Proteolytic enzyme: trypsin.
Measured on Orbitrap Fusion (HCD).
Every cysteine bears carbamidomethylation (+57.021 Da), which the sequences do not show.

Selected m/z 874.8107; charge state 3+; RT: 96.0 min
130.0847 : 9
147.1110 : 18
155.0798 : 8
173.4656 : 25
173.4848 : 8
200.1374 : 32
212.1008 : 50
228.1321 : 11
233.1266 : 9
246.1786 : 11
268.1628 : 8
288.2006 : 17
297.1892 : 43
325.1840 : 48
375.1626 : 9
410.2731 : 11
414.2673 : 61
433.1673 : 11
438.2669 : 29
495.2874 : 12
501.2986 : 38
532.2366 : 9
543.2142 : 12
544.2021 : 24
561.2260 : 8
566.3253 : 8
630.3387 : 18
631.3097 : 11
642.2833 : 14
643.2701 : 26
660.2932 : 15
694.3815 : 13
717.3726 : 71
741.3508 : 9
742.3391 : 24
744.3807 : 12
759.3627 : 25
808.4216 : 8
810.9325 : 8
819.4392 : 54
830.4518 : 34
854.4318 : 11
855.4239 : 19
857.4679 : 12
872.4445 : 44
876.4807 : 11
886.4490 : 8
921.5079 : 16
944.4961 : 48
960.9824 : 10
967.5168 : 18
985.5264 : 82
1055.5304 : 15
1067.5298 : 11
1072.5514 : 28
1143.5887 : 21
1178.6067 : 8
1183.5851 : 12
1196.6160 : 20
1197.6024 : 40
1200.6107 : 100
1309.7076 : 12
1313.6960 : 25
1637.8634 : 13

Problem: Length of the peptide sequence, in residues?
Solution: 26 residues.

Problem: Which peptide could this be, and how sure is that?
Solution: QGPYDVVLLPGGLLGAQNLSESPAVK - almost certain

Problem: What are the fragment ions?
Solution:
130.0847 y1-NH3
147.1110 y1
155.0798 internal-GP
200.1374 internal-NL-CO
212.1008 internal-PGG
228.1321 internal-NL
246.1786 y2
268.1628 internal-LPG
325.1840 internal-LPGG
414.2673 y4
433.1673 internal-GPYD
438.2669 internal-PGGLL
495.2874 internal-PGGLLG
501.2986 y5
543.2142 b5-H2O
544.2021 b5-NH3
561.2260 b5
630.3387 y6
642.2833 b6-H2O
643.2701 b6-NH3
660.2932 b6
717.3726 y7
741.3508 b7-H2O
742.3391 b7-NH3
759.3627 b7
810.9325 y17-NH3++
819.4392 y17++
830.4518 y8
854.4318 b8-H2O
855.4239 b8-NH3
872.4445 b8
944.4961 y9
967.5168 b9-H2O
985.5264 b9
1055.5304 y10-NH3
1072.5514 y10
1143.5887 y11
1178.6067 b12-H2O
1183.5851 y12-NH3
1196.6160 b12
1200.6107 y12
1309.7076 b13
1313.6960 y13
1637.8634 y17

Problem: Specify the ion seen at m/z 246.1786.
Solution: It is y2 at m/z 246.1786: the last 2 residues (VK), charge 1+.